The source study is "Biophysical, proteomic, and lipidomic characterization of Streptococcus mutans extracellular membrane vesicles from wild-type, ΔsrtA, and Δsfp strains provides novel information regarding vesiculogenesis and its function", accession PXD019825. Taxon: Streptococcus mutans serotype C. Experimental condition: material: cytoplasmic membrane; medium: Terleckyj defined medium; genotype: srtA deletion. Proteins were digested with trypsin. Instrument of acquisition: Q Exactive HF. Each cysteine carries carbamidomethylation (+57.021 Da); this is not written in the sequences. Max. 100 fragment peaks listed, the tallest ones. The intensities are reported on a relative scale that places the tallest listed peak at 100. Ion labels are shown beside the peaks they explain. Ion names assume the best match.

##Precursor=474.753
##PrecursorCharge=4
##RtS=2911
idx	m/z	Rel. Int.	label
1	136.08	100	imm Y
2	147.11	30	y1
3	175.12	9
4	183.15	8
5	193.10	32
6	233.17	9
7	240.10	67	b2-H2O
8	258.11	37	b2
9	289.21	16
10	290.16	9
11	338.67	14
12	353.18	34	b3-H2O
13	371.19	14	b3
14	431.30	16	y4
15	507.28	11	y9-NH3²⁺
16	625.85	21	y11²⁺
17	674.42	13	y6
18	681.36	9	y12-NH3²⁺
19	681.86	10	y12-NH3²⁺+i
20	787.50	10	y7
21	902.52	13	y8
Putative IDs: {"EQLFQGYQDLKDKGVK": 0.99}
Modifications: none; Calculated monoisotopic mass: 1894.9789 Da; Cleavages seen: 8 of 15; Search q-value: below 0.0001; Precursor neutral mass: 1894.983 Da